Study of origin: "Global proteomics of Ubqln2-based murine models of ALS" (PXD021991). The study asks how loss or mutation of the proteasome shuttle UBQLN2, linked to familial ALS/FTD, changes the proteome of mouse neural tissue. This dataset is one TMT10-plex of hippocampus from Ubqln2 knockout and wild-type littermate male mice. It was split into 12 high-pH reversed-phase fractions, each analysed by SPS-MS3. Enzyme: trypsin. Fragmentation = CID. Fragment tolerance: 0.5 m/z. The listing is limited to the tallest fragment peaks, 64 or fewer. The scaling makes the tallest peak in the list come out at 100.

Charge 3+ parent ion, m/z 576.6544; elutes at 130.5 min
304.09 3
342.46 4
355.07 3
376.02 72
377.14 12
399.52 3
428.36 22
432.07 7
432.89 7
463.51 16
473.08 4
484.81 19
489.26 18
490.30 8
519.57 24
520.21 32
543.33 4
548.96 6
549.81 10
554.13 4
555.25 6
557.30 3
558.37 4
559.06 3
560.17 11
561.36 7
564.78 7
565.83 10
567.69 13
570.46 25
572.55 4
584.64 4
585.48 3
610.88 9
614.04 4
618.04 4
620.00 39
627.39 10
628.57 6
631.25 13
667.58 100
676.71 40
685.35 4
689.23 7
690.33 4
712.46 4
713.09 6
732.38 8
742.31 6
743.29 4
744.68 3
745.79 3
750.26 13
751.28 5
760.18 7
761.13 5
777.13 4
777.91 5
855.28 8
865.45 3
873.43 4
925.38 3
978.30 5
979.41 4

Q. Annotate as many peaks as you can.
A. 304.09 [y2] | 432.07 [y3] | 560.17 [y4] | 631.25 [y5] | 760.18 [y6] | 873.43 [y7] | 557.30 [b3] | 685.35 [b4] | 742.31 [b5] | 549.81 [b8²⁺] | 428.36 [b6²⁺ or y7-H2O²⁺] | 484.81 [b7²⁺ or y8-H2O²⁺] | 855.28 [b6 or y7-H2O]

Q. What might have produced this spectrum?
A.
1. [TMT6plex]-DLVQGLLEAQQER (very strong)

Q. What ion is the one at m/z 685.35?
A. m/z 685.35: b4, the first 4 residues (DLVQ), charge 1+.

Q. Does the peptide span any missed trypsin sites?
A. It has none.

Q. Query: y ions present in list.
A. y2, y3, y4, y5, y6 and y7.

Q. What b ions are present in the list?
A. b3, b4, b5 and b8.